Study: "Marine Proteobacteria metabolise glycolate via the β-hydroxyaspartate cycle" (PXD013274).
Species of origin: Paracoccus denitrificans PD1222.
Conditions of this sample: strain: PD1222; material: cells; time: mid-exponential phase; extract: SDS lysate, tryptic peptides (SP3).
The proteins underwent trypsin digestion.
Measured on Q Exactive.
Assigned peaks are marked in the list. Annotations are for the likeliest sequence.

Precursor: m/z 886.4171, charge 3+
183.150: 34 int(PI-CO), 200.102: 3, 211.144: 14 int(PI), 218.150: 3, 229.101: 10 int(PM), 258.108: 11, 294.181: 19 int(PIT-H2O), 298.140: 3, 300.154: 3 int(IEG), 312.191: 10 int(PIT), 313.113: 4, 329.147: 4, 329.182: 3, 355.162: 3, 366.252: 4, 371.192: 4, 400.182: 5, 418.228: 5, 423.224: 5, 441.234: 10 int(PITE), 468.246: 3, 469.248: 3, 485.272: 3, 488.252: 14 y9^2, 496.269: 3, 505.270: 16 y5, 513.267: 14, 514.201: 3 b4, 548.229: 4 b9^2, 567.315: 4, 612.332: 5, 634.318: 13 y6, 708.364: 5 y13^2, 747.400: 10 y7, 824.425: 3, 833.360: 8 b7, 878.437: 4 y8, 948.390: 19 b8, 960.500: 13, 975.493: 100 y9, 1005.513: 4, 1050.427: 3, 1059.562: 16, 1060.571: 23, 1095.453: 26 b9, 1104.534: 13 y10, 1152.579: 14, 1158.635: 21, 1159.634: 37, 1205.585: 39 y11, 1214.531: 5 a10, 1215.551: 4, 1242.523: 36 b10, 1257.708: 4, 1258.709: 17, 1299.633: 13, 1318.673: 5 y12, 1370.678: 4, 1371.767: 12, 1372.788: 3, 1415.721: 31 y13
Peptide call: FNHDYGVDFFPITEPMIEGTATR
Conf.: 0.99
Mods: none; Chemical formula: C121H173N29O37S; Mass error: +1.0 ppm; Share of listed intensity explained: 61%; Cleavages seen: 13 of 22; Protein match: Tryptophan--tRNA ligase (trpS, A1B925)
Another precursor seems to contribute: AAAGELVVVDSLNIAEAK, charge 2, m/z 885.49; its peaks: 218.150 = y2, 400.182 = b5, 418.228 = y4, 513.267 = b6, 612.332 = b7, 960.500 = y9, 1158.635 = y11, 1257.708 = y12